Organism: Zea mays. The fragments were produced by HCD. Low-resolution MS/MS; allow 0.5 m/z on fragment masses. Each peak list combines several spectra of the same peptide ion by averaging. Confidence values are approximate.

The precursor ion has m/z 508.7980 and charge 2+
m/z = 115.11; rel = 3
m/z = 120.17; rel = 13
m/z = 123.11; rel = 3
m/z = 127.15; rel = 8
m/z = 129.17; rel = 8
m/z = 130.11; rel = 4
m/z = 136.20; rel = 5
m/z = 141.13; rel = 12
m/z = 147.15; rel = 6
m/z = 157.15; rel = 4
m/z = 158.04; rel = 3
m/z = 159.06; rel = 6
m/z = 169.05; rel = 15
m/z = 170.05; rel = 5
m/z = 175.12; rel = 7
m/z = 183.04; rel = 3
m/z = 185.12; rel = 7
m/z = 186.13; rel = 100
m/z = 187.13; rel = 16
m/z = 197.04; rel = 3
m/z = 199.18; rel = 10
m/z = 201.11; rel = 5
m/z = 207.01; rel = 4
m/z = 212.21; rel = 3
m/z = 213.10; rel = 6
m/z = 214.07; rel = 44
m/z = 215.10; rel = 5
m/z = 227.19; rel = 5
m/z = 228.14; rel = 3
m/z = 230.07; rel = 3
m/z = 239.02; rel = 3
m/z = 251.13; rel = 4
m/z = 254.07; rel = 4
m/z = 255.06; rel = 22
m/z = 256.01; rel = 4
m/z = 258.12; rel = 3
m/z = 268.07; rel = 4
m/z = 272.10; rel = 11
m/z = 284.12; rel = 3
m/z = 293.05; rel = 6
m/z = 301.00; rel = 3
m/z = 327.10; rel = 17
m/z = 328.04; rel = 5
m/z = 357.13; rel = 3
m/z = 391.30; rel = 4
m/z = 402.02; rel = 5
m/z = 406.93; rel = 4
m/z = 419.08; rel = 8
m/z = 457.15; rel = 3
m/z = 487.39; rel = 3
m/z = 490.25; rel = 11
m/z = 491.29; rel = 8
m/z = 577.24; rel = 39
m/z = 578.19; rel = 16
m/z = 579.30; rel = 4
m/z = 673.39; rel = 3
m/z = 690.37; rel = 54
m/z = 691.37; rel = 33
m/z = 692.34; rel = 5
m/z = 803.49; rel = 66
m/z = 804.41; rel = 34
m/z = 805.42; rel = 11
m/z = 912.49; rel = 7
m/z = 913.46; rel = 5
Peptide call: NVILSAFPR
Confidence: 99%
Also possible: none found
PTMs: none; Formula: C47H77N13O12; Calculated mass: 1015.5815 Da; Intensity explained: 61%; Order taken from the database: N1-V2, A6-F7
Explained peaks:
* 186.13 = a2
* 803.49 = y7
* 690.37 = y6
* 214.07 = b2
* 577.24 = y5
* 804.41 = y7 isotope
* 255.06 = y2-17
* 327.10 = b3
* 578.19 = y5 isotope
* 120.17 = imm(F)
* 272.10 = y2
* 490.25 = y4
* 175.12 = y1
* 157.15 = y1-18
* 197.04 = b2-17
* 673.39 = y6-17